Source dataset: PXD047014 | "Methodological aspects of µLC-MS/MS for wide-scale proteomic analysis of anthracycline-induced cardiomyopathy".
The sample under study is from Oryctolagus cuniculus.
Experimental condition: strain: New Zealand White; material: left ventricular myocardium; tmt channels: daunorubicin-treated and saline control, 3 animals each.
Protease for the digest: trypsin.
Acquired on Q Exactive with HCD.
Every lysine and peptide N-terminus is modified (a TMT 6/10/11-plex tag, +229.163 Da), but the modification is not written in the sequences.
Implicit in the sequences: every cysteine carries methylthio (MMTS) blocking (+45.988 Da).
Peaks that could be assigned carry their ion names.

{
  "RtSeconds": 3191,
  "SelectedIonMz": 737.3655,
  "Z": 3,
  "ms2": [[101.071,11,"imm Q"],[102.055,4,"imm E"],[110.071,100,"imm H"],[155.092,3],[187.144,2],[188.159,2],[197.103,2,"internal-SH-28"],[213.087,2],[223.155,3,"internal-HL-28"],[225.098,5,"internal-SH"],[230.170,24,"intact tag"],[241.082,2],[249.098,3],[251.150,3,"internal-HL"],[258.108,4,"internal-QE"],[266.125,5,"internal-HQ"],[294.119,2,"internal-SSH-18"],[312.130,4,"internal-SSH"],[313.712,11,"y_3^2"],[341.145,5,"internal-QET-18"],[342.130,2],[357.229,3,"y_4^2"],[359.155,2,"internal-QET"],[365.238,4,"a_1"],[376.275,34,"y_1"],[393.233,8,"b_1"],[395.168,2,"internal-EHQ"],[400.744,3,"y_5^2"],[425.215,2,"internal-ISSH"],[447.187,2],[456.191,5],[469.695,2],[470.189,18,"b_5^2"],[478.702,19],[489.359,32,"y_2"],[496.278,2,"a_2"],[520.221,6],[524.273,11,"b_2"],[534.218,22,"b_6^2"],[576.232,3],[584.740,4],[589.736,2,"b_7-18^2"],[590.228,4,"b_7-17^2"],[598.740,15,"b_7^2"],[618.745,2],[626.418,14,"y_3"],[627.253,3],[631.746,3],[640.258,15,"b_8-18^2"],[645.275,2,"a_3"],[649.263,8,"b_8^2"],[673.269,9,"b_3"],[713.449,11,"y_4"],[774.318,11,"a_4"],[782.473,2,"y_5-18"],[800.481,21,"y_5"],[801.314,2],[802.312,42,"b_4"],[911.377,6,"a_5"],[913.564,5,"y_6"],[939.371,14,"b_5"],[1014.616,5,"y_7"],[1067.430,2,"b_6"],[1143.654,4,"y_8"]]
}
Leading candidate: YMCEHQETISSHLK, firm, 99%
Modifications: only the fixed ones; Calculated monoisotopic mass: 2209.0736 Da; Precursor error: +0.5 ppm; Share of listed intensity explained: 89%; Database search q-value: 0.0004; Source protein: Albumin (ALB, P49065); Protein positions: 287-300; Order not shown by the fragments: none